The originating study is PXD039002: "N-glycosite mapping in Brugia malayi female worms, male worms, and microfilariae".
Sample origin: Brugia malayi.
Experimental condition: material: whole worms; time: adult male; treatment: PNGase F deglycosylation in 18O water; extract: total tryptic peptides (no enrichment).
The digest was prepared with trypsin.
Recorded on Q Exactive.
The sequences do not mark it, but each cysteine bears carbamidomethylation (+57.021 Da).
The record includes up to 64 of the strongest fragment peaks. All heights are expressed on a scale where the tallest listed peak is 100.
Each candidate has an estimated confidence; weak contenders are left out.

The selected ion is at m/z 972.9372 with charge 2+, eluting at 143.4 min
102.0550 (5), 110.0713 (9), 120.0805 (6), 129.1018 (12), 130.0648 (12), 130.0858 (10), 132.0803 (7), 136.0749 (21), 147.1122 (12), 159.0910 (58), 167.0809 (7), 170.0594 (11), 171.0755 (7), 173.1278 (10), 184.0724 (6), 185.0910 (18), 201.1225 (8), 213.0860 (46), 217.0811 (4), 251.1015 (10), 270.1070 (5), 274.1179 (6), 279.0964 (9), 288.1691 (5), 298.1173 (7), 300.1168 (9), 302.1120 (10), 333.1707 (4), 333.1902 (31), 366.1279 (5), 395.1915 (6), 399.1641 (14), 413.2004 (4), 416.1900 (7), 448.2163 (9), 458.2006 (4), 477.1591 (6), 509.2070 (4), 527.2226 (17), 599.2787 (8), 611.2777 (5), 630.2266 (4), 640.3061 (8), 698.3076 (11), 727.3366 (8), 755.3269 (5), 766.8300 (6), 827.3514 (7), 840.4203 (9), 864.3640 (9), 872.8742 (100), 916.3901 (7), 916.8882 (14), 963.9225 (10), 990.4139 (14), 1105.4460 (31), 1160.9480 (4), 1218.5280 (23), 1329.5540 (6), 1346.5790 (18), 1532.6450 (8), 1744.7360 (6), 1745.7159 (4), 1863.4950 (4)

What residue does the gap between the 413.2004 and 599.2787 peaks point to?
A gap of 186.0783 fits tryptophan (W), residue mass 186.0793.

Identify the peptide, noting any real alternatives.
LSPDWQIDYESYDWK
Estimated confidence: near certain, 99%
Could also be: none

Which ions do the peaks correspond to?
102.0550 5 imm E
110.0713 9 n/a
120.0805 6 n/a
129.1018 12 y1-H2O
130.0648 12 n/a
130.0858 10 y1-NH3
132.0803 7 n/a
136.0749 21 imm Y
147.1122 12 y1
159.0910 58 imm W
167.0809 7 internal-SP-H2O
170.0594 11 n/a
171.0755 7 n/a
173.1278 10 a2
184.0724 6 n/a
185.0910 18 internal-SP
201.1225 8 b2
213.0860 46 internal-PD
217.0811 4 internal-ES
251.1015 10 internal-SY
270.1070 5 n/a
274.1179 6 internal-DW-CO
279.0964 9 internal-DY
288.1691 5 n/a
298.1173 7 n/a
300.1168 9 internal-SPD
302.1120 10 internal-DW
333.1707 4 n/a
333.1902 31 y2
366.1279 5 internal-SYD
395.1915 6 b4-H2O
399.1641 14 internal-PDW
413.2004 4 b4
416.1900 7 n/a
448.2163 9 y3
458.2006 4 n/a
477.1591 6 n/a
509.2070 4 n/a
527.2226 17 internal-PDWQ
599.2787 8 b5
611.2777 5 y4
630.2266 4 n/a
640.3061 8 internal-PDWQI
698.3076 11 y5
727.3366 8 b6
755.3269 5 internal-PDWQID
766.8300 6 y11 2+
827.3514 7 y6
840.4203 9 b7
864.3640 9 y13-NH3 2+
872.8742 100 y13 2+
916.3901 7 y14 2+
916.8882 14 y14 2+ iso1
963.9225 10 precursor-H2O 2+
990.4139 14 y7
1105.4460 31 y8
1160.9480 4 n/a
1218.5280 23 y9
1329.5540 6 y10-NH3
1346.5790 18 y10
1532.6450 8 y11
1744.7360 6 y13
1745.7159 4 n/a
1863.4950 4 n/a

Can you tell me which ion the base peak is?
Ion y13 2+ is the peak at m/z 872.8742: the last 13 residues (PDWQIDYESYDWK), charge 2+.

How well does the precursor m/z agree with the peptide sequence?
Expected m/z 972.9362; deviation +1.1 ppm.